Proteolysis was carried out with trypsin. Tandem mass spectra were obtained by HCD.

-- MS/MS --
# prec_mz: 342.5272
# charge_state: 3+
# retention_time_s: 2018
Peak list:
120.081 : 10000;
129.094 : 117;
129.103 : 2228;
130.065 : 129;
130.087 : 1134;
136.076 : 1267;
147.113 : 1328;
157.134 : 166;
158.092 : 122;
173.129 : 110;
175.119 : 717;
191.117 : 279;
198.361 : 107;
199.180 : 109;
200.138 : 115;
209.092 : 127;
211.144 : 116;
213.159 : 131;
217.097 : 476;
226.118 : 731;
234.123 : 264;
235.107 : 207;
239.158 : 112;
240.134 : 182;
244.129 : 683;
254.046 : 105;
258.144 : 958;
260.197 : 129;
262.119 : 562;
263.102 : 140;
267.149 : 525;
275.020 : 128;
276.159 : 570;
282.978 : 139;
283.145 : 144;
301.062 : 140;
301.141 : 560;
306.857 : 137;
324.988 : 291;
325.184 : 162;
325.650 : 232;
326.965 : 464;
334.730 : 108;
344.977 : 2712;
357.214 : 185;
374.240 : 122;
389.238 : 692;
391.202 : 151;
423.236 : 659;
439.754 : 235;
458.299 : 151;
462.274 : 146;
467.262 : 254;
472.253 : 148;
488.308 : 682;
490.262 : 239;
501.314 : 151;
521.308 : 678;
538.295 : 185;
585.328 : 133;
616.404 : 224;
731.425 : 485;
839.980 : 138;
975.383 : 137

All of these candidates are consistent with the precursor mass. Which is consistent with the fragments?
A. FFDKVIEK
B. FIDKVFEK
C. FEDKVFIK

Candidate A. Matching the b and y ions to the spectrum gives 7 for A, 3 for B and 3 for C.

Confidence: confident
Marked peaks: 120.08 (F immonium), 129.10 (y_1-H2O), 130.09 (y_1-NH3), 147.11 (y_1), 213.16 (int VI), 235.11 (int FD-CO), 244.13 (int DK), 258.14 (y_2-H2O), 263.10 (int FD), 267.15 (a_2), 276.16 (y_2), 357.21 (y_6-H2O++), 389.24 (y_3), 439.75 (y_7++), 488.31 (y_4), 616.40 (y_5), 731.43 (y_6)